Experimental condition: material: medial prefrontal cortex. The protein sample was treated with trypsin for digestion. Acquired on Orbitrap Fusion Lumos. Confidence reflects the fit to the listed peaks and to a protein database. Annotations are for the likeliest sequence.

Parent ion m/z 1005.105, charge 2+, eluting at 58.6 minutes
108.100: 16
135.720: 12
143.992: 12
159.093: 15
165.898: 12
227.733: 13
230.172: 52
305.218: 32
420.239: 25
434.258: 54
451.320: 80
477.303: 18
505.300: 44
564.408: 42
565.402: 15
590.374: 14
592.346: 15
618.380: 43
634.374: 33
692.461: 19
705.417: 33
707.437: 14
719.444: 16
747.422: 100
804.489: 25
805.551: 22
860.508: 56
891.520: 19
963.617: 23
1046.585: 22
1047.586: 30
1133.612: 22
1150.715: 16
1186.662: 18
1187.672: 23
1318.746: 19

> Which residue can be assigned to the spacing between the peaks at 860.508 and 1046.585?
The step is 186.077; tryptophan (W) has residue mass 186.079 and matches it.

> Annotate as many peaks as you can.
451.320 -> y1 +K[TMTpro], 564.408 -> y2 +L, 692.461 -> y3 +Q, 805.551 -> y4 +L, 963.617 -> y6 +SA, 434.258 -> b1 +[TMTpro]-E, 505.300 -> b2 +A, 618.380 -> b3 +L, 747.422 -> b4 +E, 860.508 -> b5 +L, 1046.585 -> b6 +W, 1133.612 -> b7 +S, 477.303 -> a2, 159.093 -> W immonium

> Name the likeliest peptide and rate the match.
[TMTpro]-EALELWSALQLK[TMTpro] [99%]

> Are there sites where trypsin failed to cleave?
No.